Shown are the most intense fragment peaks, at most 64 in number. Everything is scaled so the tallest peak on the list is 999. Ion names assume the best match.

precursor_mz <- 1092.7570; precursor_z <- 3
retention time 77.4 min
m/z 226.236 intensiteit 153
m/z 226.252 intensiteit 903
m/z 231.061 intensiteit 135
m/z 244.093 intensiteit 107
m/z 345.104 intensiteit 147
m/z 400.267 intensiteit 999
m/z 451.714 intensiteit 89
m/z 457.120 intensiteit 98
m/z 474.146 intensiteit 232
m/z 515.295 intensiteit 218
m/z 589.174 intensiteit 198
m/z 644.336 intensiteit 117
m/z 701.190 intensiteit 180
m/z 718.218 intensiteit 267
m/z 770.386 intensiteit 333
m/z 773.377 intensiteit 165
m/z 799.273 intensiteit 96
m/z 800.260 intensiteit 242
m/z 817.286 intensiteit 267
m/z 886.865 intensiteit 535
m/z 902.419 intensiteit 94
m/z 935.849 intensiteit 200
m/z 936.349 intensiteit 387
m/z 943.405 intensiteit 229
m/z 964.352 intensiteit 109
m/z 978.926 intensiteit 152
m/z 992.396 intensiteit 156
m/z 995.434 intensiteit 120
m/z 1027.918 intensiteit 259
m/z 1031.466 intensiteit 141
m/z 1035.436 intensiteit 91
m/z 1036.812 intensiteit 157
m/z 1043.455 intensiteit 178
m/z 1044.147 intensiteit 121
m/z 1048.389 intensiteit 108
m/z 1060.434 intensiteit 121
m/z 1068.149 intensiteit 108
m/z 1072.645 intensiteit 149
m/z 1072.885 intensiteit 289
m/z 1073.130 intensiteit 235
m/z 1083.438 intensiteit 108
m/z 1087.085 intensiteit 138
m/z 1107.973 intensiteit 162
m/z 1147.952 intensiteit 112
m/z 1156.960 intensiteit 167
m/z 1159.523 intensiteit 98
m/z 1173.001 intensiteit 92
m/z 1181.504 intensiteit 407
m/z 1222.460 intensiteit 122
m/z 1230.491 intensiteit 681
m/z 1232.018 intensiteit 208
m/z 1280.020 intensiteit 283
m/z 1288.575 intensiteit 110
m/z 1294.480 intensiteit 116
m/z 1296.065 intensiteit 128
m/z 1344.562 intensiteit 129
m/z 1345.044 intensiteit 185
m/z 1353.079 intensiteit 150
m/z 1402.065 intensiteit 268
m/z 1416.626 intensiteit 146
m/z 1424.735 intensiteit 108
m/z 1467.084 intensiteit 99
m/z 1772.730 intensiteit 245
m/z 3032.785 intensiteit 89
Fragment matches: 400.27: y3 +PKR | 515.30: y4 +D | 644.34: y5 +E | 773.38: y6 +E | 902.42: y7 +E | 451.71: y7++ | 1031.47: y8 +E | 1159.52: y9 +Q | 1288.58: y10 +E | 935.85: y15++ | 992.40: y16++ +I | 1027.92: y17++ +A | 1156.96: y19++ +EE | 1230.49: y20++ +F | 1280.02: y21++ +V | 1344.56: y22++ +E | 1402.07: y23++ +D | 231.06: b2 +DD | 345.10: b3 +N | 474.15: b4 +E | 589.17: b5 +D | 718.22: b6 +E | 817.29: b7 +V | 964.35: b8 +F | 1772.73: y15-H3PO4 | 886.87: y15-H3PO4++ | 943.41: y16-H3PO4++ | 978.93: y17-H3PO4++ | 1043.46: y18-H3PO4++ | 1083.44: y18-H2O++ | 1107.97: y19-H3PO4++ | 1147.95: y19-H2O++ | 1181.50: y20-H3PO4++ | 1353.08: y23-H3PO4++ | 457.12: b4-NH3 | 701.19: b6-NH3 | 799.27: b7-H2O | 800.26: b7-NH3 | 1087.09: precursor-NH3+++ | 244.09: internal NE | 936.35: y15++ iso1
Matches:
- DDNEDEVFEEAIGS[Phospho]ENDEQEEEEDPKR, 0.99
Molecular formula: C128H191N34O65P
Calculated mass: 3275.2423 Da
Precursor error: +2.1 ppm
Share of listed intensity explained: 68%
Protein match: Translocase of chloroplast 132, chloroplastic (TOC132, Q9SLF3)
Order not fixed by the main ion series: G13-D17, P25-R27

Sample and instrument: The sample was obtained from Arabidopsis thaliana. Conditions of this sample: strain: Col-0; genotype: wild type; material: root; treatment: abscisic acid (ABA); dose: 50 µM; time: 0 min; extract: phosphopeptide enrichment (HAMMOC). Proteolysis was carried out with trypsin. Data were collected with HCD fragmentation on Q Exactive.